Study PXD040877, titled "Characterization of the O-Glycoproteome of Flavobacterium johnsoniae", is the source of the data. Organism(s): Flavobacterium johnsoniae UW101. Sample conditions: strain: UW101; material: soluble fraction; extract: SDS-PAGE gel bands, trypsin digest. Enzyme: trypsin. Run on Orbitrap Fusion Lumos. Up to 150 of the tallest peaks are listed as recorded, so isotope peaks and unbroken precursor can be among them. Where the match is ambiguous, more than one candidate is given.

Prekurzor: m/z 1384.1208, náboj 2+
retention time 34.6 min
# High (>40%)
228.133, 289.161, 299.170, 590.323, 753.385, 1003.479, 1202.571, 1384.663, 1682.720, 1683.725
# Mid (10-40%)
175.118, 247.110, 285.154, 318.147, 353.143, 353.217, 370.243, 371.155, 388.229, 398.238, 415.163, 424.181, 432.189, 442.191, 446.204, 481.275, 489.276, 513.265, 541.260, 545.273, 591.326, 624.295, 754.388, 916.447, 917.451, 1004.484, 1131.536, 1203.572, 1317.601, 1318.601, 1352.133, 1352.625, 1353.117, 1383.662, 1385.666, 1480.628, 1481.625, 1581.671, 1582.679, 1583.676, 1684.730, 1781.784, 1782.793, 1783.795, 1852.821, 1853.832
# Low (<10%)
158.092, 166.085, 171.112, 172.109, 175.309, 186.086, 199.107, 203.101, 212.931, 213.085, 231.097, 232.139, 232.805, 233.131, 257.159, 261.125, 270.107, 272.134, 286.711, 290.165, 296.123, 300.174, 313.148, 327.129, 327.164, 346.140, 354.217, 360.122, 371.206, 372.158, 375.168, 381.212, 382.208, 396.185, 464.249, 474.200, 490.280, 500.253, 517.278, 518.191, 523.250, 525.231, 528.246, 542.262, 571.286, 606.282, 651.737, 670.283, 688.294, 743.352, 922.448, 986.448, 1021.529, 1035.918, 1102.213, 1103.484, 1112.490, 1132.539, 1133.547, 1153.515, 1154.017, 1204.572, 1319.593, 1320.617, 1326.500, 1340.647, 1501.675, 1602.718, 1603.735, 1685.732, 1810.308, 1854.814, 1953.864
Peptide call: INAVM(+15.99)PDGTAVTTM(+31.99)DAQSYYTTVGGR (prob. 0.90)
Modified residues: oxidation on M5 and dioxidation on M14 | Precursor error: -7.4 ppm | Backbone bonds with an ion: 22 of 25 | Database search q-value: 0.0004 | Protein match: SusC-like TonB-dependent receptor (Fjoh_4559, A5FB67) | Location: 897-922 | Organism: Flavobacterium johnsoniae | Order not fixed by the main ion series: I1-N2, P6-G8
Peak assignments:
y1	175.12
y2	232.14
y3	289.16
y4	388.23
y5	489.28
y6	590.32
y7	753.39
y8	916.45
y9	1003.48
y10	1131.54
y11	1202.57
y12	1317.60
y13	1480.63
y14	1581.67
y15	1682.72
y16	1781.78
y17	1852.82
y18	1953.86
b2	228.13
b3	299.17
b4	398.24
b5	545.27
b10	986.45
y1-NH3	158.09
y3-NH3	272.13
y4-NH3	371.21
y21-NH3²⁺	1103.48
b4-NH3	381.21
b5-CH4SO	481.28
b5-NH3	528.25
b11-CH4SO	1021.53
b15-CH4SO	1501.68
a4	370.24
a5	517.28
int(AV)	171.11
int(NA)	186.09
int(TT)	203.10
int(PD)	213.09
int(VM(+15.99))	247.11
int(PDG)	270.11
int(NAV)	285.15
int(AVM(+15.99))	318.15
int(M(+15.99)PD)	360.12
int(PDGT)	371.16
int(NAVM(+15.99))	432.19
int(PDGTA)	442.19
int(PDGTAV)	541.26
y3 iso1	290.17
b3 iso1	300.17
int(PDGT) iso1	372.16
y5 iso1	490.28
int(PDGTAV) iso1	542.26
y6 iso1	591.33
y7 iso1	754.39
y8 iso1	917.45
y9 iso1	1004.48
y10 iso1	1132.54
y10 iso2	1133.55
y11 iso1	1203.57
y11 iso2	1204.57
y12 iso1	1318.60
y12 iso2	1319.59
y13 iso1	1481.63
y14 iso1	1582.68
y14 iso2	1583.68
y15 iso1	1683.73
y15 iso2	1684.73
y15 iso3	1685.73
y16 iso1	1782.79
y16 iso2	1783.80
y17 iso1	1853.83